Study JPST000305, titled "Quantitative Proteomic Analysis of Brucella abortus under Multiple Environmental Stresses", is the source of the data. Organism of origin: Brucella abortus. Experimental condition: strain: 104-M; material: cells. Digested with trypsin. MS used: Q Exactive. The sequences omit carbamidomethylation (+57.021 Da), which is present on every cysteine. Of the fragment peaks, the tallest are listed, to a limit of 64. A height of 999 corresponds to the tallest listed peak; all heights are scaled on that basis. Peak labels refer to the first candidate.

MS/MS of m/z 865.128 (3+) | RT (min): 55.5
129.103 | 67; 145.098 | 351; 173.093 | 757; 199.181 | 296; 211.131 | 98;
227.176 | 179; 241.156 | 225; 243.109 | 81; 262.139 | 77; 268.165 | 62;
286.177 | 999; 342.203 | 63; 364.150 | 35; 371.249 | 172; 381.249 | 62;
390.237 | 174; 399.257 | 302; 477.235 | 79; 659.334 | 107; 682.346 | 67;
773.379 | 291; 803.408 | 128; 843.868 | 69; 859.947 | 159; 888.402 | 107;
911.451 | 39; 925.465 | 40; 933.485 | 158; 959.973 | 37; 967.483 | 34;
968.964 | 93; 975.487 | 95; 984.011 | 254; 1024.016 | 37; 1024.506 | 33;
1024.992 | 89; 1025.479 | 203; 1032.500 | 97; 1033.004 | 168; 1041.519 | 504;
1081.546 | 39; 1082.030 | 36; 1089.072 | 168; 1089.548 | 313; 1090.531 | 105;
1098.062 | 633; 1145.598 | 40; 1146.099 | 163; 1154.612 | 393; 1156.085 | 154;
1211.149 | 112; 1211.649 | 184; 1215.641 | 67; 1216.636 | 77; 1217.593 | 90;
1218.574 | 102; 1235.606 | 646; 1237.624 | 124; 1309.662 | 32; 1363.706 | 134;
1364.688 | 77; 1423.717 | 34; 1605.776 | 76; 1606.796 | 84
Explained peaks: 129.103 is y1-H2O, 145.098 is a2, 173.093 is b2, 199.181 is int. II-CO, 227.176 is int. II, 243.109 is int. NQ, 262.139 is y2, 268.165 is b3-H2O, 286.177 is b3, 342.203 is int. ILD, 364.150 is int. DTF, 381.249 is b4-H2O, 390.237 is y3, 399.257 is b4, 477.235 is int. LDTF, 659.334 is y6, 682.346 is y12++, 773.379 is y7, 803.408 is y14++, 859.947 is y15++, 888.402 is y8, 933.485 is y16++, 975.487 is y17-NH3++, 984.011 is y17++, 1025.479 is y9, 1032.500 is y18-H2O++, 1033.004 is y18-NH3++, 1041.519 is y18++, 1089.072 is y19-H2O++, 1089.548 is y19-NH3++, 1098.062 is y19++, 1145.598 is y20-H2O++, 1146.099 is y20-NH3++, 1154.612 is y20++, 1211.149 is y21++, 1211.649 is y21++ isotope, 1215.641 is b22-NH3++, 1217.593 is y11-H2O, 1218.574 is y11-NH3, 1235.606 is y11, 1363.706 is y12, 1605.776 is y14
Match: TAIILDTFLNQKPIHDNGPDKDK, probability 0.99
Formula: C115H185N31O37
Share of listed intensity explained: 84%
Bonds covered: 16 of 22
Measured neutral mass: 2592.362 Da
Residues whose order the peaks leave open: T1-A2, N10-Q11, P13-I14, G18-D20, D22-K23